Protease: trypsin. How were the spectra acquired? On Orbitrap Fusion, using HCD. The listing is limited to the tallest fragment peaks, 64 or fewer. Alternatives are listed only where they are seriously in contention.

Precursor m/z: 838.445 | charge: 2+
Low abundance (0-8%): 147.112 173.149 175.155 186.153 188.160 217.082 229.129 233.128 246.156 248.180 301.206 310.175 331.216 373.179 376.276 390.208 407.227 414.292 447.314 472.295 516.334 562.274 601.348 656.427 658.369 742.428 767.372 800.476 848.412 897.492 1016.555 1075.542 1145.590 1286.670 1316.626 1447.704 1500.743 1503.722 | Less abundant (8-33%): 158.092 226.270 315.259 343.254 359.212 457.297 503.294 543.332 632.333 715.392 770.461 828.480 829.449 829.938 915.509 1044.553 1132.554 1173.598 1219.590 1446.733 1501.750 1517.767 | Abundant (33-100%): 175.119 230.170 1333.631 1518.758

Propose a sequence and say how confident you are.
{"[TMT6plex]-LNSGGGLSEELGSAR": 0.99}

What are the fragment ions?
y1-17 158.09
y1 175.12
internal-SE 217.08
y2-17 229.13
intact tag 230.17
y2 246.16
a1 315.26
b1 343.25
y4-17 373.18
y4 390.21
b2 457.30
y5 503.29
a3 516.33
b4 601.35
y6 632.33
b5 658.37
b6 715.39
b7 828.48
parent-18^2 829.45
parent-17^2 829.94
y8 848.41
b8-18 897.49
b8 915.51
a9 1016.56
b9 1044.55
y11 1075.54
y12 1132.55
b10 1173.60
y13 1219.59
b11 1286.67
y14 1333.63

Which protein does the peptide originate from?
Histone-lysine N-methyltransferase EHMT2 (EHMT2, Q96KQ7), residues 230 to 244.

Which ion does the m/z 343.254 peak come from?
Identity of m/z 343.254: b1 - the first residue (L), charge 1+.

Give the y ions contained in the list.
y1, y2, y4, y5, y6, y8, y11, y12, y13 and y14.

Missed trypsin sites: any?
No missed sites.